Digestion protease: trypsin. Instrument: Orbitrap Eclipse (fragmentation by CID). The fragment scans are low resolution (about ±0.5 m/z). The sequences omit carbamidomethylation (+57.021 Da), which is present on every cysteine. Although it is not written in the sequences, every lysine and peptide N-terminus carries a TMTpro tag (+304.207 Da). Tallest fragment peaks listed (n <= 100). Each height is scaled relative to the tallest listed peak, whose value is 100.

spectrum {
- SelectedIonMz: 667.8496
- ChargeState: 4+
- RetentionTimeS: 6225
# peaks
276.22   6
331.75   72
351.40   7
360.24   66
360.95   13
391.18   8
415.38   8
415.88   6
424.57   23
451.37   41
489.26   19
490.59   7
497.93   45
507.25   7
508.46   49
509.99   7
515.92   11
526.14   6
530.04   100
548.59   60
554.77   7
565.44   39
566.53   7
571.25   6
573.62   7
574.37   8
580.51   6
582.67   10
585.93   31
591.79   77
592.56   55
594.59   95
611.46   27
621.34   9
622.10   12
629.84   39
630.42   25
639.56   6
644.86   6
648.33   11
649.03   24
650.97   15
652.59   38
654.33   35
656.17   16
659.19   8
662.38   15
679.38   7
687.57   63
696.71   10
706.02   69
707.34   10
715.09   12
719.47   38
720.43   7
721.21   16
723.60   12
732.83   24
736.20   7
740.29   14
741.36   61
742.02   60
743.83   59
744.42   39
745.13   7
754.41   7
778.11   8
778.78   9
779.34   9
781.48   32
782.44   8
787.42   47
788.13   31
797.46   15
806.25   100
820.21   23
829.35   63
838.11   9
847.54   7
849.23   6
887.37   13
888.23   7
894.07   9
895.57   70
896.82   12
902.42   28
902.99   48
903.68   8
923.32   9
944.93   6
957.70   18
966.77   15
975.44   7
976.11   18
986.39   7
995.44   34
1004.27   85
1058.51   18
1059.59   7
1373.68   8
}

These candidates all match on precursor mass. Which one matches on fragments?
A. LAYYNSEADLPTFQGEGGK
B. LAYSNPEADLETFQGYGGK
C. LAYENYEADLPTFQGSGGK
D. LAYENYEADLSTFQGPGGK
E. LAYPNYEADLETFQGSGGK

LAYENYEADLSTFQGPGGK (D). In terms of matched b and y ions, the counts are 5 for A, 5 for B, 16 for C, 24 for D and 6 for E.

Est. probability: 99%
Peak annotations: [(331.75, "y4++"), (360.24, "y5++"), (424.57, "y6++"), (451.37, "y1"), (489.26, "b2"), (497.93, "y7++"), (508.46, "y2"), (548.59, "y8++"), (565.44, "y3"), (566.53, "y3 M+1"), (591.79, "y9++"), (639.56, "y10-H2O++"), (648.33, "y10++"), (652.59, "b3"), (662.38, "y4"), (687.57, "b9++"), (706.02, "y11++"), (719.47, "y5"), (720.43, "y5 M+1"), (741.36, "y12++"), (743.83, "b10++"), (781.48, "b4"), (782.44, "b4 M+1"), (787.42, "b11++"), (806.25, "y13++"), (838.11, "b12++"), (847.54, "y6"), (887.37, "y14++"), (895.57, "b5"), (966.77, "b14-H2O++"), (975.44, "b14++"), (1004.27, "b15++"), (1058.51, "b6"), (1059.59, "b6 M+1"), (1373.68, "b9")]